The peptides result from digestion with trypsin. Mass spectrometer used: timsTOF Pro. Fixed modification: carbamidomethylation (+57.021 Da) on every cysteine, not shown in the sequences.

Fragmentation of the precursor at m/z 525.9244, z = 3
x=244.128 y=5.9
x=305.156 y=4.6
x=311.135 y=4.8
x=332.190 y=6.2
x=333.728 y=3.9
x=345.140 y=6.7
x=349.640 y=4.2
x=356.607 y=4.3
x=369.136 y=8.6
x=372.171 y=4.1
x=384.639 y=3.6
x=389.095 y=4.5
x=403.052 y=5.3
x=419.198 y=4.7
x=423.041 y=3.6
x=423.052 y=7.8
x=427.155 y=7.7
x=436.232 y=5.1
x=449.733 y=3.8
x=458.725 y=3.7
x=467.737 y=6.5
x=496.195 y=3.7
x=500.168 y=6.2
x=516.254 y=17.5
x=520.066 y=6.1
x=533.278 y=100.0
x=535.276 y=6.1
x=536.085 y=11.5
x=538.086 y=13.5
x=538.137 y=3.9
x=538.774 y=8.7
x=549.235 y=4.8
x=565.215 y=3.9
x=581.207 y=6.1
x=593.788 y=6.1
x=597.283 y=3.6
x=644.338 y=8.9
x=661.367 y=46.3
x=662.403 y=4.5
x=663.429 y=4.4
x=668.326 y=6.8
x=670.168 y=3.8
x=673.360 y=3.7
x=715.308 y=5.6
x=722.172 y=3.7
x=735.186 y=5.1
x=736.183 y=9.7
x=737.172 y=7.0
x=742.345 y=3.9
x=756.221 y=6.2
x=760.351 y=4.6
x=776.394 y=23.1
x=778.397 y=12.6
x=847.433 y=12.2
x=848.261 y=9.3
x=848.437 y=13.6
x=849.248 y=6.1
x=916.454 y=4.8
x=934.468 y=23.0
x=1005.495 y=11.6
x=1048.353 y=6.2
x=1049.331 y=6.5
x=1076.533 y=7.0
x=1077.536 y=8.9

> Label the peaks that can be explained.
y3 +NFR 436.232 | y4 +P 533.278 | y5 +K 661.367 | y6 +D 776.394 | y7 +A 847.433 | y8 +S 934.468 | y8(2+) 467.737 | y9 +A 1005.495 | y10 +A 1076.533 | y10(2+) 538.774 | b3 +LEE 372.171 | y2-NH3 305.156 | y3-NH3 419.198 | y4-NH3 516.254 | y5-NH3 644.338 | y8-H2O 916.454 | y8-H2O(2+) 458.725 | y11-H2O(2+) 593.788 | internal DK 244.128 | internal ASAD 345.140 | y10 M+1 1077.536

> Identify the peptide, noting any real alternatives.
1. LEEQAASADKPNFR [near certain]

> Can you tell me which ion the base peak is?
m/z 533.278 is labelled y4, which refers to the last 4 residues (PNFR), charge 1+.

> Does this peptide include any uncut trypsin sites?
The peptide contains none.

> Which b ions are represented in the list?
b3.

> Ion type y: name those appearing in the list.
y3, y4, y5, y6, y7, y8, y9 and y10.